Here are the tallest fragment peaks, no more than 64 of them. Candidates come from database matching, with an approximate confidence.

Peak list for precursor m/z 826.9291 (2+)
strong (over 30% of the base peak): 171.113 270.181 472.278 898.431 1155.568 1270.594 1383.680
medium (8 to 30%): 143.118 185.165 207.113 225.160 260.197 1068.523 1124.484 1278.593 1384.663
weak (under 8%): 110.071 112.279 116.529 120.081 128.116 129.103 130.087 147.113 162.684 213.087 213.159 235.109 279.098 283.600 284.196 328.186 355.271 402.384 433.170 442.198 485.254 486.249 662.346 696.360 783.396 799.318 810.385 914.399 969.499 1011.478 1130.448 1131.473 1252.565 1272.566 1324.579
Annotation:
mz,ion
147.113,y1 +K
260.197,y2 +L
472.278,y4 +PD
696.360,y6 +SH
783.396,y7 +S
898.431,y8 +D
1068.523,y10 +GI
1155.568,y11 +S
1270.594,y12 +D
1383.680,y13 +I
171.113,b2 +VA
270.181,b3 +V
129.103,y1-18
130.087,y1-17
1252.565,y12-18
143.118,a2
185.165,internal-VI-28
213.087,internal-PD
213.159,internal-VI
284.196,internal-AVI
328.186,internal-VID
110.071,imm(H)
Top candidate: VAVIDSGIDSSHPDLK
Confidence: 99%
Formula: C71H117N19O26
Theoretical neutral mass: 1651.8417 Da
Share of listed intensity explained: 72%
Backbone bonds with an ion: 11 of 15
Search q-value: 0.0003
Measured neutral mass: 1651.844 Da

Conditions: The sample was prepared from Bacillus amyloliquefaciens. Experimental condition: strain: Ba168 (CGMCC 6462); material: culture supernatant proteins; medium: inorganic nitrogen medium (glucose, ammonium sulfate); time: 72 h; extract: ammonium sulfate precipitate, tryptic digest. Protease for the digest: trypsin. The instrument used was Q Exactive.